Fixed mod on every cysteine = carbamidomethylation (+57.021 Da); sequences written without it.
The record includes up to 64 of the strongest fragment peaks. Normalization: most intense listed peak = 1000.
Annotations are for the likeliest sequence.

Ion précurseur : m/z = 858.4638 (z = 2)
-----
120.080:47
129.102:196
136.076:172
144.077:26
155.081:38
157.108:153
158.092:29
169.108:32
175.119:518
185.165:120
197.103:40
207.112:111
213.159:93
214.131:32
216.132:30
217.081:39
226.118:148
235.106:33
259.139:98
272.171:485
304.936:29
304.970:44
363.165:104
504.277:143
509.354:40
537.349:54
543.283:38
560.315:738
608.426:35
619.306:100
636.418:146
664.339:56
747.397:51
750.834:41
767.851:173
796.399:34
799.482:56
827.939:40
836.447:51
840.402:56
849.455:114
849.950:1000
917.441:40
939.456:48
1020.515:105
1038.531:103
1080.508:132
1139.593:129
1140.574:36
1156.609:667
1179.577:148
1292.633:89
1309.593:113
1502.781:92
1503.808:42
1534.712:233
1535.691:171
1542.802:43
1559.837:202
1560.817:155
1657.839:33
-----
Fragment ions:
136.076	imm Y
155.081	internal-GP
157.108	y1-H2O
158.092	y1-NH3
175.119	y1
185.165	internal-IV-CO
197.103	b2-NH3
213.159	internal-IV
214.131	b2
259.139	y2-NH3
509.354	a5
537.349	b5
543.283	y5-NH3
560.315	y5
608.426	a6
636.418	b6
664.339	b12^2+
799.482	b7
849.455	parent-H2O^2+
849.950	parent-NH3^2+
917.441	y8
1080.508	y9
1139.593	b10-NH3
1156.609	b10
1179.577	y10
1502.781	y13
1542.802	y14-NH3
First choice: RGPLIVYNQDNGLTR
Estimated confidence: 0.99
Modifications: none
Formula: C74H122N24O23
Theoretical neutral mass: 1714.9115 Da
Mass error: +0.9 ppm
Intensity explained: 59%
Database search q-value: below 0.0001
Protein's organism: Dreissena polymorpha
Another precursor seems to contribute: YAQYDKAVVPQCECLKDTVER, 3+, precursor 858.08. Ions: b2 235.106, b3 363.165, y4 504.277, y5 619.306, y6 747.397, b8 939.456, y8 1020.515, b9 1038.531, y10 1309.593

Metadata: Sample: Dreissena polymorpha. enzyme=trypsin. Instrument used: Q Exactive HF.